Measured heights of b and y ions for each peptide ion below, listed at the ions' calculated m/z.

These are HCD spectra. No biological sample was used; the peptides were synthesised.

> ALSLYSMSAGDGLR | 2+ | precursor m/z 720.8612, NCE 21
175.1190	50	y(1)
185.1284	130	b(2)
272.1605	190	b(3)
288.2030	20	y(2)
345.2245	80	y(3)
385.2445	160	b(4)
460.2514	60	y(4)
517.2729	290	y(5)
528.7426	70	y(10)^2+
548.3079	210	b(5)
585.2846	80	y(11)^2+
588.3100	230	y(6)
628.8006	250	y(12)^2+
635.3399	90	b(6)
675.3420	500	y(7)
685.3427	40	y(13)^2+
766.3804	70	b(7)
806.3825	340	y(8)
853.4124	50	b(8)
893.4146	999	y(9)
924.4495	30	b(9)
981.4710	20	b(10)
1056.4779	769	y(10)
1096.4979	30	b(11)
1169.5619	110	y(11)
1256.5940	210	y(12)
1266.6035	20	b(13)

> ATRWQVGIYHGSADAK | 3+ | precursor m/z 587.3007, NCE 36
147.1128	470	y(1)
165.1002	30	b(3)^2+
173.0921	30	b(2)
218.1499	999	y(2)
258.1399	30	b(4)^2+
329.1932	90	b(3)
333.1768	70	y(3)
343.1668	220	y(7)^2+
404.2140	40	y(4)
424.6985	40	y(8)^2+
491.2460	110	y(5)
515.2725	30	b(4)
548.2675	529	y(6)
606.8173	80	b(10)^2+
635.3280	130	b(11)^2+
643.3311	230	b(5)
678.8440	140	b(12)^2+
685.3264	320	y(7)
742.3995	90	b(6)
771.8760	470	b(14)^2+
799.4210	579	b(7)
807.3946	60	b(15)^2+
848.3897	180	y(8)
912.5050	599	b(8)
1018.4952	80	y(10)
1075.5684	609	b(9)
1212.6272	20	b(10)

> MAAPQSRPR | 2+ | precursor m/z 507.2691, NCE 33
175.1190	350	y(1)
203.0849	569	b(2)
272.1717	30	y(2)
274.1220	270	b(3)
370.7117	999	y(6)^2+
406.2303	559	y(7)^2+
428.2728	110	y(3)
441.7488	200	y(8)^2+
515.3049	50	y(4)
643.3634	70	y(5)
740.4162	370	y(6)
839.4193	180	b(8)
882.4904	50	y(8)

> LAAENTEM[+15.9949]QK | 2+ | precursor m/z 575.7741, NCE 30
147.1128	80	y(1)
185.1284	929	b(2)
256.1656	270	b(3)
275.1714	70	y(2)
385.2082	60	b(4)
422.2068	190	y(3)
448.1949	30	y(7)^2+
483.7135	110	y(8)^2+
519.2321	70	y(9)^2+
551.2494	170	y(4)
652.2971	280	y(5)
766.3400	629	y(6)
895.3826	400	y(7)
966.4197	999	y(8)
1037.4568	380	y(9)

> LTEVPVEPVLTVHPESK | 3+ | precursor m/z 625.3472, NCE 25
215.1390	110	b(2)
234.1448	20	y(2)
344.1816	180	b(3)
443.2500	110	b(4)
460.2402	60	y(4)
553.8138	70	y(10)^2+
597.2991	30	y(5)
618.3351	60	y(11)^2+
667.8694	20	y(12)^2+
696.3675	20	y(6)
707.9006	20	b(13)^2+
716.3958	999	y(13)^2+
765.9299	110	y(14)^2+
797.4152	40	y(7)
830.4512	60	y(15)^2+
880.9751	30	y(16)^2+
910.4993	30	y(8)
1106.6205	160	y(10)
1235.6631	40	y(11)
1431.7842	10	y(13)

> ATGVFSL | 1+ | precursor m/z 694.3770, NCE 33
132.1019	59	y(1)
173.0921	353	b(2)
219.1339	500	y(2)
230.1135	309	b(3)
329.1819	999	b(4)
366.2024	470	y(3)
476.2504	162	b(5)